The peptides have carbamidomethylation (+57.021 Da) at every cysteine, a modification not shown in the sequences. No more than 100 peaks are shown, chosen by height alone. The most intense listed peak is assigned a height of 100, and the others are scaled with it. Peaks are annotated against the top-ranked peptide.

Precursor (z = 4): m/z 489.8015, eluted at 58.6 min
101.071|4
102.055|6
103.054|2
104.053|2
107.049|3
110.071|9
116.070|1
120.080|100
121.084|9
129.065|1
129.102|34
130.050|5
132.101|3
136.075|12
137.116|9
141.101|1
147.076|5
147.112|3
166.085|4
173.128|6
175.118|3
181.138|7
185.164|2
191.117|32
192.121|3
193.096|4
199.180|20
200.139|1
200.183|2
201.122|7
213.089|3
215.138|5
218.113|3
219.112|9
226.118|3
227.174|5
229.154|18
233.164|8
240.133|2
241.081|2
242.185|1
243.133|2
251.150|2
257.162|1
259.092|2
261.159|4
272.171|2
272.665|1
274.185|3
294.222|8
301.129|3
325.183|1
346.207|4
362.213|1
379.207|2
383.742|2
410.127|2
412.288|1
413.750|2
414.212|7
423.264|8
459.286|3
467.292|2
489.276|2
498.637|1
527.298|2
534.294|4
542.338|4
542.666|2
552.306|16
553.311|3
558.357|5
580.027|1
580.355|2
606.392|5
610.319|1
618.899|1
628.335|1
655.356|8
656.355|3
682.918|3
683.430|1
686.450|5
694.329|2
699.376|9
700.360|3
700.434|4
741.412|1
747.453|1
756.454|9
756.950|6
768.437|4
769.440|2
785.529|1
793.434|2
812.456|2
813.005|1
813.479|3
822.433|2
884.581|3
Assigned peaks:
147.076: y1 +Q
218.113: y2 +A
346.207: y3 +K
459.286: y4 +L
558.357: y5 +V
686.450: y6 +K
785.529: y7 +V
884.581: y8 +V
756.454: y13++
813.005: y14++ +I
542.338: y14+++
580.027: y15+++ +L
219.112: b2 +AF
580.355: b15+++
129.065: y1-H2O
130.050: y1-NH3
618.899: y11-NH3++
682.918: y12-H2O++
683.430: y12-NH3++
747.453: y13-H2O++
191.117: a2
412.288: VLKA internal
101.071: imm. Q
102.055: imm. E
120.080: imm. F
121.084: imm. F M+1
192.121: a2 M+1
756.950: y13++ M+1
First choice: AFLIEEQKIVVKVLKAQ
Chance of being right: 99%
PTMs: none
Monoisotopic mass: 1955.1819 Da
Error: -2.6 ppm
Matched intensity: 42%
Backbone bonds with an ion: 11 of 16
Protein's organism: Homo sapiens
Measured neutral mass: 1955.177 Da

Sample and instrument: The sample was taken from Homo sapiens. Fragmentation by HCD.